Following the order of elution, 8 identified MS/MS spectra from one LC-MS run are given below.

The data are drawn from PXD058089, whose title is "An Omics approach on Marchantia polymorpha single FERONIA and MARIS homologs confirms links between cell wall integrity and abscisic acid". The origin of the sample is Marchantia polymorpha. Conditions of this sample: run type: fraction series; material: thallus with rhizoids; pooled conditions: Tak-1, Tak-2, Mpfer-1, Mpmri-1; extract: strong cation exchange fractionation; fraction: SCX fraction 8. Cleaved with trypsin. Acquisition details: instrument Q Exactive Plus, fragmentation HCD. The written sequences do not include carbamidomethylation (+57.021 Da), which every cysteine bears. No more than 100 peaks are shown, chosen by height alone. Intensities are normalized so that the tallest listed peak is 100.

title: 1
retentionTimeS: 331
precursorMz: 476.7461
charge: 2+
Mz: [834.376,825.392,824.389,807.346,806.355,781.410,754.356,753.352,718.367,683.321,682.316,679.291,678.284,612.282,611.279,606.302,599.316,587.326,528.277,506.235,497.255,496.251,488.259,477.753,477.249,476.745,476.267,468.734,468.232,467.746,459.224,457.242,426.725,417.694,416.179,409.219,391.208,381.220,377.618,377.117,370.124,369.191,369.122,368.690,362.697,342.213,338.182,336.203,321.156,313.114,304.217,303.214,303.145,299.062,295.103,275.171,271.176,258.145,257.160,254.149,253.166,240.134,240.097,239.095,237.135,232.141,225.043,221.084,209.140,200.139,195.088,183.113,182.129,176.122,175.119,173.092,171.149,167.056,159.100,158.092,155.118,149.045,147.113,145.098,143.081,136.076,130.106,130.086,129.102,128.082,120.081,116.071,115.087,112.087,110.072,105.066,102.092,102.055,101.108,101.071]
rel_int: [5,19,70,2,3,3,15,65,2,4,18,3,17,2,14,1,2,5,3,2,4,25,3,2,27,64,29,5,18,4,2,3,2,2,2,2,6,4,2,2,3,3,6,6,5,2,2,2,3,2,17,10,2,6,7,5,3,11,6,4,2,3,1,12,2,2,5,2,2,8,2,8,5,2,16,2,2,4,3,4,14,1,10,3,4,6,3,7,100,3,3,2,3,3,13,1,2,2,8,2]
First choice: KAAADSAYR (secure)
Modified residues: none; Chemical formula: C40H65N13O14; Precursor neutral mass: 951.478 Da
Interpreted peaks:
101.108 a1+
112.087 imm(R-NH3)
115.087 int AA-CO
136.076 imm(Y)
143.081 int AA
158.092 y1-NH3+
175.119 y1+
176.122 y1+ isotope
182.129 b2-H2O+
183.113 b2-NH3+
200.139 b2+
253.166 b3-H2O+
254.149 b3-NH3+
271.176 b3+
321.156 y2-NH3+
338.182 y2+
342.213 b4+
391.208 y3-H2O+
409.219 y3+
457.242 b5+
468.232 p-NH3++
468.734 p-NH3++ isotope
476.745 p++
477.249 p++ isotope
477.753 p++ 2nd isotope
496.251 y4+
497.255 y4+ isotope
611.279 y5+
612.282 y5+ isotope
682.316 y6+
683.321 y6+ isotope
753.352 y7+
754.356 y7+ isotope
824.389 y8+
825.392 y8+ isotope

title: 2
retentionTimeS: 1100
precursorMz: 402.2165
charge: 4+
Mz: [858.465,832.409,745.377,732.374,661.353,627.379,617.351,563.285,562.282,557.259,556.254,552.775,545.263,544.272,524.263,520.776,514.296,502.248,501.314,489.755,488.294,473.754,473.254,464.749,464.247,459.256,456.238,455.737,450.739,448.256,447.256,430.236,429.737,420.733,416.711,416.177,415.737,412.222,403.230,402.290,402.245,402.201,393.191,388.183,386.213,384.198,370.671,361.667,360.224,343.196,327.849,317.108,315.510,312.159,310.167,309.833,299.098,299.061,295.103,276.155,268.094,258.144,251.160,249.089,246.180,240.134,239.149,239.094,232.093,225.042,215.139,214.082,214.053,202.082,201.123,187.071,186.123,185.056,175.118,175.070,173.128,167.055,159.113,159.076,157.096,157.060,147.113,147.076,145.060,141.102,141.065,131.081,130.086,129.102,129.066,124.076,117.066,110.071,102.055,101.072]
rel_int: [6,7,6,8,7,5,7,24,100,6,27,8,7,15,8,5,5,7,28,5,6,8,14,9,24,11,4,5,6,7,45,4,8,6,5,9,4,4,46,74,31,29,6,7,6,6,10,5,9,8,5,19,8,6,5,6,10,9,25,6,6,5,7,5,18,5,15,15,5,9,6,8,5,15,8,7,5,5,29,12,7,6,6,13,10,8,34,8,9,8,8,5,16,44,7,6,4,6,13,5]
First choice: KKQELSSGSVDSNVK (secure)
Modified residues: none; Chemical formula: C66H116N20O26; Precursor neutral mass: 1604.837 Da
Interpreted peaks:
101.072 imm(Q)
102.055 imm(E)
129.102 b2++
130.086 y1-NH3+
147.113 y1+
214.082 int SSG-H2O
232.093 int SSG
246.180 y2+
299.098 int DSN-H2O
317.108 int DSN
343.196 y3-NH3+
360.224 y3+
416.177 int VDSN
420.733 b8-H2O++
429.737 b8++
430.236 b8++ isotope
447.256 y4+
448.256 y4+ isotope
464.247 b9-H2O++
464.749 b9-H2O++ isotope
473.254 b9++
473.754 b9++ isotope
514.296 b4+
544.272 y5-H2O+
562.282 y5+
563.285 y5+ isotope
627.379 b5+
661.353 y6+
858.465 b8+

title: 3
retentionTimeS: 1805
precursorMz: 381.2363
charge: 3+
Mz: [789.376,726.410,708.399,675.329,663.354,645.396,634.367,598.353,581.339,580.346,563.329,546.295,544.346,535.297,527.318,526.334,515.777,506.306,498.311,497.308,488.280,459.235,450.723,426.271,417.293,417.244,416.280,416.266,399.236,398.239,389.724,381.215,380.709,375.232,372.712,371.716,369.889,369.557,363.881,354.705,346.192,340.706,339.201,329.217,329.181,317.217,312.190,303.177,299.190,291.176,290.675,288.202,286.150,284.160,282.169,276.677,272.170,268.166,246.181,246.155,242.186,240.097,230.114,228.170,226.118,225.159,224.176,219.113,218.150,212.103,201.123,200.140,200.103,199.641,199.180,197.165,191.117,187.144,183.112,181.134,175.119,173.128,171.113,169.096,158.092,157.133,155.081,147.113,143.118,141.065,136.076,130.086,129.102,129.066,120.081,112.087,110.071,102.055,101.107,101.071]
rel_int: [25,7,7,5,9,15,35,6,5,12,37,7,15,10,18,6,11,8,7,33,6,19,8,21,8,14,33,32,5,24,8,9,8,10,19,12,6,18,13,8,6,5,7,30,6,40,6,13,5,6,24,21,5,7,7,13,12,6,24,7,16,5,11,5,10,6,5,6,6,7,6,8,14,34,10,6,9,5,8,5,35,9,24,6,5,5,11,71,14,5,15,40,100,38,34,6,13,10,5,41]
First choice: KLSPATQVAVK (secure)
Modified residues: none; Chemical formula: C51H92N14O15; Precursor neutral mass: 1140.687 Da
Interpreted peaks:
101.071 imm(Q)
101.107 a1+
129.102 y1-H2O+
130.086 y1-NH3+
147.113 y1+
224.176 b2-H2O+
225.159 b2-NH3+
228.170 y2-H2O+
242.186 b2+
246.181 y2+
290.675 b6-H2O++
291.176 b6-H2O++ isotope
312.190 b3-NH3+
317.217 y3+
329.181 int TQV
329.217 b3+
354.705 b7-H2O++
375.232 p-H2O+++
398.239 y8-H2O++
416.280 y4+
426.271 b4+
497.308 b5+
498.311 b5+ isotope
527.318 y5-NH3+
544.346 y5+
580.346 b6-H2O+
598.353 b6+
645.396 y6+
708.399 b7-H2O+
726.410 b7+

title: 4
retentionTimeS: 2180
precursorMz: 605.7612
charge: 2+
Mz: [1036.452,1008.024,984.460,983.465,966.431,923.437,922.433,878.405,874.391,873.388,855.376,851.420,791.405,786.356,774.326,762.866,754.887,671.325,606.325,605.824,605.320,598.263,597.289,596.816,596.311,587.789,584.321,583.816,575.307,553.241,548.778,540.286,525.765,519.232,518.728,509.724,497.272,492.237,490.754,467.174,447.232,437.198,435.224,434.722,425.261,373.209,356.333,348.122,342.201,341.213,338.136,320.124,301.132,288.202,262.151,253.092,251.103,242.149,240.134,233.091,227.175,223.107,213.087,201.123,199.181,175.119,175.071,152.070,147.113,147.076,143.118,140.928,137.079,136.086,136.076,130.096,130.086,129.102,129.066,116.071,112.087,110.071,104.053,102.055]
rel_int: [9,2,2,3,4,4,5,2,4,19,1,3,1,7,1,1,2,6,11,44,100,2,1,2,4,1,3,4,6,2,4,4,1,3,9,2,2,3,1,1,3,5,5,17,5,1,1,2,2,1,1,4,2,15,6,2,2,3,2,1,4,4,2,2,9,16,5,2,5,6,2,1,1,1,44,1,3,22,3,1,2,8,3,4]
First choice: SSYSDMDHIR (secure)
Modified residues: none; Chemical formula: C49H75N15O19S; Precursor neutral mass: 1209.508 Da
Interpreted peaks:
104.053 imm(M)
110.071 imm(H)
112.087 imm(R-NH3)
136.076 imm(Y)
137.079 imm(Y) isotope
147.076 a2+
175.071 b2+
175.119 y1+
223.107 int SY-CO
233.091 int SY-H2O
251.103 int SY
253.092 int DH
288.202 y2+
320.124 b3-H2O+
338.136 b3+
425.261 y3+
437.198 y7++
509.724 y8-H2O++
518.728 y8++
519.232 y8++ isotope
540.286 y4+
553.241 y9-H2O++
671.325 y5+
786.356 y6+
855.376 y7-H2O+
873.388 y7+
874.391 y7+ isotope
1036.452 y8+

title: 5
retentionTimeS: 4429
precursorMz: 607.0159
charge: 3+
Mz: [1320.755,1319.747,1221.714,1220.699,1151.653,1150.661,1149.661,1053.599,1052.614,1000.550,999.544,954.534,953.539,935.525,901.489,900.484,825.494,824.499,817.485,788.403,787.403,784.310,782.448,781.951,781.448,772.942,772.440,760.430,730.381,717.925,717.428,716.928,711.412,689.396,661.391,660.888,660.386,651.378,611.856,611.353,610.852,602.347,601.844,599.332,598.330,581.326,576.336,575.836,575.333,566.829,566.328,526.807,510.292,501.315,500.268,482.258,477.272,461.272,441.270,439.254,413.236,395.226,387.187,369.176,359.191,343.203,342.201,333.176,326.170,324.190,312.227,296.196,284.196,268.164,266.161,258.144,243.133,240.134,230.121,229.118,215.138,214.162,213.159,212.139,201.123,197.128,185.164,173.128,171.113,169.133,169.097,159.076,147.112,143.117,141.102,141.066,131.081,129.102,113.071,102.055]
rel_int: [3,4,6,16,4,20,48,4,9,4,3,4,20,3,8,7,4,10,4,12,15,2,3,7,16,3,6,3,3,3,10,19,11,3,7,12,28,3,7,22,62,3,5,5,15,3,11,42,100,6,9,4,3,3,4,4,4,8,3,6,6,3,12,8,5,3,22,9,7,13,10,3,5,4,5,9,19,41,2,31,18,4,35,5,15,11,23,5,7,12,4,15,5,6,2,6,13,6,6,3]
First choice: GTVEIVAPVELIHKGEK (secure)
Modified residues: none; Chemical formula: C82H139N21O25; Precursor neutral mass: 1818.026 Da
Interpreted peaks:
102.055 imm(E)
129.102 y1-H2O+
131.081 a2+
141.066 b2-H2O+
141.102 int AP-CO
143.117 int VA-CO
147.112 y1+
159.076 b2+
169.097 int AP
169.133 int PV-CO
171.113 int VA
173.128 int TV-CO
185.164 int IV-CO
197.128 int PV
201.123 int TV
213.159 int IV
214.162 int IV isotope
215.138 int EI-CO
229.118 int VE
230.121 int VE isotope
240.134 b3-H2O+
243.133 int EI
258.144 b3+
266.161 int HK
268.164 int VAP
284.196 int IVA
324.190 int VEI-H2O
326.170 int PVE
333.176 y3+
342.201 int VEI
343.203 int VEI isotope
359.191 a4+
369.176 b4-H2O+
387.187 b4+
413.236 int EIVA
439.254 int PVEL
441.270 int VEIV
461.272 y4+
477.272 y8++
482.258 b5-H2O+
500.268 b5+
526.807 y9++
566.328 y10-H2O++
566.829 y10-H2O++ isotope
575.333 y10++
575.836 y10++ isotope
576.336 y10++ 2nd isotope
581.326 b6-H2O+
598.330 y5+
599.332 y5+ isotope
601.844 y11-H2O++
602.347 y11-H2O++ isotope
610.852 y11++
611.353 y11++ isotope
611.856 y11++ 2nd isotope
651.378 y12-H2O++
660.386 y12++
660.888 y12++ isotope
661.391 y12++ 2nd isotope
689.396 int PVELIH
711.412 y6+
716.928 y13++
717.428 y13++ isotope
717.925 y13++ 2nd isotope
772.440 b15++
772.942 b15++ isotope
781.448 y14++
781.951 y14++ isotope
782.448 y14++ 2nd isotope
824.499 y7+
935.525 y8-H2O+
953.539 y8+
954.534 y8+ isotope
1052.614 y9+
1149.661 y10+
1150.661 y10+ isotope
1220.699 y11+

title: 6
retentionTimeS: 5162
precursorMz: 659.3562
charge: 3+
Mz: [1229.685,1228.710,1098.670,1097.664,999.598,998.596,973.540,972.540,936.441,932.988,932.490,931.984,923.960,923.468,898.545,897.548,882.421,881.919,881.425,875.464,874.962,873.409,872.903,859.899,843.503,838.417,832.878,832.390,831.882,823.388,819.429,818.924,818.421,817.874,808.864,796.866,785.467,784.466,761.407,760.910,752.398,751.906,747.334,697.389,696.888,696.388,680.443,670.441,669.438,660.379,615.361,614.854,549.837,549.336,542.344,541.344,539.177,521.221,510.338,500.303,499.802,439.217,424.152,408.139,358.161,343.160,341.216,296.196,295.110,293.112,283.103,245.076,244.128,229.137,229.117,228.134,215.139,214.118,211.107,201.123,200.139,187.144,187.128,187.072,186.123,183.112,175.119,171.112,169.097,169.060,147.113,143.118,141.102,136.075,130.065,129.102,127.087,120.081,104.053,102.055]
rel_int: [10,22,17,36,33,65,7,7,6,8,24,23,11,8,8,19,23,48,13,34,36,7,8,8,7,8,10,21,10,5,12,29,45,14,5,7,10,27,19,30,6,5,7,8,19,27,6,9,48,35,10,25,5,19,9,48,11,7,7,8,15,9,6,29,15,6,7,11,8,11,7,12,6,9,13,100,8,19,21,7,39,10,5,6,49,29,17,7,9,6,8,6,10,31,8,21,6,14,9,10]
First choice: INLDEYMVTLDKPVGIR (secure)
Modified residues: none; Chemical formula: C88H146N22O27S; Precursor neutral mass: 1975.047 Da
Interpreted peaks:
102.055 imm(E)
104.053 imm(M)
136.075 imm(Y)
143.118 int GI-CO
171.112 int GI
175.119 y1+
183.112 int VT-H2O
187.144 int TL-CO
200.139 a2+
201.123 int VT
211.107 b2-NH3+
215.139 int TL
228.134 b2+
229.117 int LD
229.137 b2+ isotope
244.128 int DK
245.076 int DE
293.112 int EY
295.110 int YM
341.216 b3+
343.160 int NLD
358.161 int LDE
408.139 int DEY
424.152 int EYM
439.217 b4-NH3+
499.802 y9++
500.303 y9++ isotope
521.221 int LDEY
539.177 int DEYM
541.344 y5+
542.344 y5+ isotope
549.336 y10++
549.837 y10++ isotope
614.854 y11++
615.361 y11++ isotope
669.438 y6+
670.441 y6+ isotope
696.388 y12++
696.888 y12++ isotope
697.389 y12++ 2nd isotope
751.906 y13-H2O++
752.398 y13-NH3++
760.910 y13++
761.407 y13++ isotope
784.466 y7+
785.467 y7+ isotope
818.421 y14++
818.924 y14++ isotope
819.429 y14++ 2nd isotope
874.962 y15++
875.464 y15++ isotope
897.548 y8+
898.545 y8+ isotope
923.468 y16-NH3++
931.984 y16++
932.490 y16++ isotope
932.988 y16++ 2nd isotope
998.596 y9+
999.598 y9+ isotope
1097.664 y10+
1098.670 y10+ isotope
1228.710 y11+

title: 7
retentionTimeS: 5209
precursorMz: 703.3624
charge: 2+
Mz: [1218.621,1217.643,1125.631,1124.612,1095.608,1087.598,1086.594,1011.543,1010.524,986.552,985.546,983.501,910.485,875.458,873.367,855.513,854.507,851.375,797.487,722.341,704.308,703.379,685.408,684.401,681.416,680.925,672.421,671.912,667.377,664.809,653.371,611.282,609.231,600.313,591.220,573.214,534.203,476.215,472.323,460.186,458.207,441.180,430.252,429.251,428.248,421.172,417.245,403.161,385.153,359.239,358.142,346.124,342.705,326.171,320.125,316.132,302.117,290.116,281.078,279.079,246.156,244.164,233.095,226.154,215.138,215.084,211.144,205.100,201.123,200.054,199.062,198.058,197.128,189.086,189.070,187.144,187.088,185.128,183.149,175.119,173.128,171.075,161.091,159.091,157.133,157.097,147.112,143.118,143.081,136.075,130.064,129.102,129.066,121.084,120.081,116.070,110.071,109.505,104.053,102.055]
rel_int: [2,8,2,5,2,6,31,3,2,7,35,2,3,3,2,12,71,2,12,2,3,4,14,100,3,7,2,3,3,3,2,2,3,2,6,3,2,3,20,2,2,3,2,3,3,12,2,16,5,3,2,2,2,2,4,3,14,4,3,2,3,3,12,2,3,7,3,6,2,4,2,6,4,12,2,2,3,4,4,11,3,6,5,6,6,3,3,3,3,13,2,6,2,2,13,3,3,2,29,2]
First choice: STMTMGIPDILAR (secure)
Modified residues: none; Chemical formula: C59H104N16O19S2; Precursor neutral mass: 1404.710 Da
Interpreted peaks:
104.053 imm(M)
157.133 int LA-CO
161.091 a2+
171.075 b2-H2O+
175.119 y1+
183.149 int IP-CO
185.128 int LA
189.070 int MG
189.086 b2+
205.100 int TM-CO
211.144 int IP
215.084 int TM-H2O
233.095 int TM
246.156 y2+
290.116 int TMG
302.117 b3-H2O+
320.125 b3+
326.171 int IPD
342.705 y6++
359.239 y3+
403.161 b4-H2O+
421.172 b4+
472.323 y4+
534.203 b5-H2O+
591.220 b6-H2O+
600.313 y11-H2O++
609.231 b6+
667.377 y6-NH3+
684.401 y6+
685.408 y6+ isotope
797.487 y7+
854.507 y8+
855.513 y8+ isotope
985.546 y9+
986.552 y9+ isotope
1086.594 y10+
1087.598 y10+ isotope
1217.643 y11+

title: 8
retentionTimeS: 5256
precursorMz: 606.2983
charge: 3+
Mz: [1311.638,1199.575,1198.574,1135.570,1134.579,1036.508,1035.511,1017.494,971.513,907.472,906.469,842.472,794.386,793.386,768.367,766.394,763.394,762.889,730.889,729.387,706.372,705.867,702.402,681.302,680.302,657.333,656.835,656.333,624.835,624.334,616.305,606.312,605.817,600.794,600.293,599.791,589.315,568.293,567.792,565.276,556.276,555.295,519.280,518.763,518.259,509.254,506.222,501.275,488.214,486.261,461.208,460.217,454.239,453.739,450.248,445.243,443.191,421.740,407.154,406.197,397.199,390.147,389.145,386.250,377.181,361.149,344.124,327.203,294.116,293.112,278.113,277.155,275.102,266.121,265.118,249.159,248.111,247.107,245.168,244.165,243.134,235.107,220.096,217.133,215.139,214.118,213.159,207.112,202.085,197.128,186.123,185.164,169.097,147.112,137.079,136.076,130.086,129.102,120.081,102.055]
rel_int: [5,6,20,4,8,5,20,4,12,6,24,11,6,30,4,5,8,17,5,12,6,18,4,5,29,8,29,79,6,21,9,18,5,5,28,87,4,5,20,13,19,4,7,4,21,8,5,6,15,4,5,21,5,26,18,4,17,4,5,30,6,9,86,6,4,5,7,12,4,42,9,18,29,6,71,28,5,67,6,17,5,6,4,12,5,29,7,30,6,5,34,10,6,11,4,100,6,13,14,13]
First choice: EYNVIYELLDDM[+15.9949]RK (secure)
Modified residues: oxidation on M12; Chemical formula: C80H125N19O27S; Precursor neutral mass: 1815.873 Da
Interpreted peaks:
102.055 a1+
129.102 y1-H2O+
130.086 y1-NH3+
136.076 imm(Y)
137.079 imm(Y) isotope
147.112 y1+
185.164 int VI-CO
186.123 int NV-CO
213.159 int VI
214.118 int NV
215.139 int EL-CO
243.134 int EL
249.159 int IY-CO
265.118 a2+
266.121 a2+ isotope
275.102 b2-H2O+
277.155 int IY
278.113 int YN
293.112 b2+
294.116 b2+ isotope
327.203 int NVI
377.181 int YNV
386.250 y3-CH4SO+
389.145 b3-H2O+
390.147 b3-H2O+ isotope
397.199 y6++
406.197 int IYE
407.154 b3+
421.740 y7-CH4SO++
450.248 y3+
453.739 y7++
454.239 y7++ isotope
486.261 y8-CH4SO++
488.214 b4-H2O+
501.275 y4-CH4SO+
506.222 b4+
509.254 y8-H2O++
518.259 y8++
518.763 y8++ isotope
519.280 int IYEL
565.276 y4+
567.792 y9-CH4SO++
568.293 y9-CH4SO++ isotope
599.791 y9++
600.293 y9++ isotope
600.794 y9++ 2nd isotope
616.305 y5-CH4SO+
624.334 y10-CH4SO++
624.835 y10-CH4SO++ isotope
656.333 y10++
656.835 y10++ isotope
657.333 y10++ 2nd isotope
680.302 y5+
681.302 y5+ isotope
705.867 y11++
706.372 y11++ isotope
729.387 y6-CH4SO+
730.889 y12-CH4SO++
762.889 y12++
763.394 y12++ isotope
793.386 y6+
794.386 y6+ isotope
842.472 y7-CH4SO+
906.469 y7+
907.472 y7+ isotope
971.513 y8-CH4SO+
1017.494 y8-H2O+
1035.511 y8+
1036.508 y8+ isotope
1134.579 y9-CH4SO+
1198.574 y9+
1199.575 y9+ isotope